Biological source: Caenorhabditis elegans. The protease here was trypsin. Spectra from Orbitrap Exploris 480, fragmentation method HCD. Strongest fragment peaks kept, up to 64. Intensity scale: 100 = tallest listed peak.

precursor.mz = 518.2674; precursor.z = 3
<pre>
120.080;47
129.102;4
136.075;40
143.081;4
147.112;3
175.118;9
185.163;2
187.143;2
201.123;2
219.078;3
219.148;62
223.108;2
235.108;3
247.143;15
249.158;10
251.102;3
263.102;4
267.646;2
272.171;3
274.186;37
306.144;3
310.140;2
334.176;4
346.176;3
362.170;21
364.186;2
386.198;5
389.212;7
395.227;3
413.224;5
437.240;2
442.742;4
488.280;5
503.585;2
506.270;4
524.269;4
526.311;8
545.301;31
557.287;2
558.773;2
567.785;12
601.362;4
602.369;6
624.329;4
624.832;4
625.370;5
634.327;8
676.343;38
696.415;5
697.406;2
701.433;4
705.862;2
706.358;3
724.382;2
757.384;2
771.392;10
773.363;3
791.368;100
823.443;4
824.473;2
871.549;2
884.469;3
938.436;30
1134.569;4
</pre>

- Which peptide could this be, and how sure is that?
  - AAYISYIHQSFPR, 0.99

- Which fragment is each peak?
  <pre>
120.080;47 immonium F
129.102;4 n/a
136.075;40 immonium Y
143.081;4 b2
147.112;3 n/a
175.118;9 y1
185.163;2 n/a
187.143;2 n/a
201.123;2 n/a
219.078;3 n/a
219.148;62 n/a
223.108;2 n/a
235.108;3 n/a
247.143;15 n/a
249.158;10 n/a
251.102;3 n/a
263.102;4 n/a
267.646;2 n/a
272.171;3 y2
274.186;37 n/a
306.144;3 b3
310.140;2 n/a
334.176;4 n/a
346.176;3 YIS-H2O internal
362.170;21 n/a
364.186;2 YIS internal
386.198;5 y6 2+
389.212;7 n/a
395.227;3 n/a
413.224;5 n/a
437.240;2 n/a
442.742;4 y7 2+
488.280;5 n/a
503.585;2 n/a
506.270;4 b5
524.269;4 b9 2+
526.311;8 n/a
545.301;31 n/a
557.287;2 n/a
558.773;2 b10-H2O 2+
567.785;12 b10 2+
601.362;4 n/a
602.369;6 n/a
624.329;4 y10 2+
624.832;4 y10 2+ iso1
625.370;5 n/a
634.327;8 y5
676.343;38 n/a
696.415;5 n/a
697.406;2 n/a
701.433;4 n/a
705.862;2 y11 2+
706.358;3 y11 2+ iso1
724.382;2 n/a
757.384;2 n/a
771.392;10 y6
773.363;3 n/a
791.368;100 n/a
823.443;4 n/a
824.473;2 n/a
871.549;2 n/a
884.469;3 y7
938.436;30 n/a
1134.569;4 b10
</pre>

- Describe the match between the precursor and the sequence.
  The theoretical m/z is 518.2684, which gives an error of -2.0 ppm.

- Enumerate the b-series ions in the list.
  b2, b3, b5, b9 and b10.